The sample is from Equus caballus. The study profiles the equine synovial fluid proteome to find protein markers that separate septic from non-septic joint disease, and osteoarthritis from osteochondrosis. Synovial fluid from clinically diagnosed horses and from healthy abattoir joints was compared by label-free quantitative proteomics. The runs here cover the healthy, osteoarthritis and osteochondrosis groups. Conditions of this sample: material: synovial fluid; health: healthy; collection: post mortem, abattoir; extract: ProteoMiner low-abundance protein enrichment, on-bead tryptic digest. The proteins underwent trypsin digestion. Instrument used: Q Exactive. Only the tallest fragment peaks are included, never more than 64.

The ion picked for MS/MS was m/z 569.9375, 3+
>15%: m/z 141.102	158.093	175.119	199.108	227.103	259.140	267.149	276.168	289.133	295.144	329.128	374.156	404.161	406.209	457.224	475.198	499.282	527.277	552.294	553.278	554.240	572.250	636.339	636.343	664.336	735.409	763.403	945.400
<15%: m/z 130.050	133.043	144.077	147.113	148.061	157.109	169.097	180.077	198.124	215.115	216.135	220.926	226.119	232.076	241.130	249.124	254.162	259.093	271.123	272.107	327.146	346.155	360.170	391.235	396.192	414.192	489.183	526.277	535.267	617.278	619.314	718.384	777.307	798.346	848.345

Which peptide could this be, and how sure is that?
RPC(+57.02)LHVPAC(+57.02)KDPEE (confidence 99%)

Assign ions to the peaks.
664.336  b5
527.277  b4
735.409  a6
572.250  int PAC(+57.02)KD
499.282  a4
329.128  int PAC(+57.02)
763.403  b6
636.339  a5
374.156  y3
404.161  int C(+57.02)KD
475.198  int AC(+57.02)KD
945.400  y8
457.224  int PAC(+57.02)K
414.192  b3
148.061  y1
133.043  Imm-C(cam)
259.093  y2-18
777.307  y6
130.050  y1-18
848.345  y7
489.183  y4
617.278  y5
360.170  int AC(+57.02)K
254.162  b2

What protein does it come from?
Complement factor properdin (CFP, F6SP74), residues 452 to 465.